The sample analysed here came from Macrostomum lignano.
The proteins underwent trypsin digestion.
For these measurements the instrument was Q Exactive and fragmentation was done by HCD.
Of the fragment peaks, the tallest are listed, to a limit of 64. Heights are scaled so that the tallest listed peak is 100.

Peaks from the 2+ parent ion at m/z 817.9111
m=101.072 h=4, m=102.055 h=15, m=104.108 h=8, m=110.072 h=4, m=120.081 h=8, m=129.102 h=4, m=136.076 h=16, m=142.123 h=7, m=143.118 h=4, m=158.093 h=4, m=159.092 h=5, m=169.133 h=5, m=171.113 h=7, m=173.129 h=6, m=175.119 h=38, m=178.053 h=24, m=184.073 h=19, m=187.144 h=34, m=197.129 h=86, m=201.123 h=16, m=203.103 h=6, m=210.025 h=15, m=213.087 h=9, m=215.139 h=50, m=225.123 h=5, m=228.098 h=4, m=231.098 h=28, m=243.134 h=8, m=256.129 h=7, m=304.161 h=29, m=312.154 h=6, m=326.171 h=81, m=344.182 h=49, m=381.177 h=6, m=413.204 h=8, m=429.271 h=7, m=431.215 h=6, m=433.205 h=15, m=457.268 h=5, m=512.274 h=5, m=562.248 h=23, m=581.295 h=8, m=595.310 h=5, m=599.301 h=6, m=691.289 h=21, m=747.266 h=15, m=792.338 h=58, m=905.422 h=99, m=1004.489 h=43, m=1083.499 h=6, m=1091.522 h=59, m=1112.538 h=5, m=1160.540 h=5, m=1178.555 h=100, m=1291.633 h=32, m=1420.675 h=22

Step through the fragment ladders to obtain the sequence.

The precursor appears at m/z 817.9111 with charge 2+; its neutral mass is 1633.808 Da.

y series, C-terminal end first, starting from the mass of water plus a proton (19.018):
y1 175.119: +156.101 = R
y2 304.161: +129.042 = E
y3 433.205: +129.044 = E
y4 562.248: +129.043 = E
y5 691.289: +129.041 = E
y6 792.338: +101.049 = T
y7 905.422: +113.084 = L/I
y8 1004.489: +99.067 = V
y9 1091.522: +87.033 = S
y10 1178.555: +87.033 = S
y11 1291.633: +113.078 = L/I
y12 1420.675: +129.042 = E
What remains between the final y ion and the whole peptide (MH+)? 214.14 = a gap that may be L/I + T (this step gives no order)

Reading from the N-terminal end, the b series starts at a proton (1.007):
b2 215.139: +214.132 = a gap that may be L/I + T (this step gives no order)
b3 344.182: +129.043 = E
b4 457.268: +113.086 = L/I

Result: [gap 214.132]ELSSVLTEEEER, incomplete where a mass is shown. Each L may be isoleucine.

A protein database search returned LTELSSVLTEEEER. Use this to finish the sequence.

214.132: LT, 214.132 by calculation
Peptide mass: 1633.805 Da (calculated).

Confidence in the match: 0.99
Assignments:
1178.56 y10
905.42 y7
197.13 b2-H2O
326.17 b3-H2O
1091.52 y9
792.34 y6
215.14 b2
344.18 b3
1004.49 y8
175.12 y1
187.14 a2
1291.63 y11
304.16 y2
231.10 internal-TE
562.25 y4
1420.68 y12
691.29 y5
201.12 internal-LS
433.21 y3
102.06 Imm-E
213.09 internal-TE-H2O
243.13 internal-EL
429.27 a4
173.13 internal-LS-CO
431.22 internal-TELS
203.10 internal-TE-CO
1160.54 y10-H2O
457.27 b4
225.12 internal-EL-H2O
158.09 y1-NH3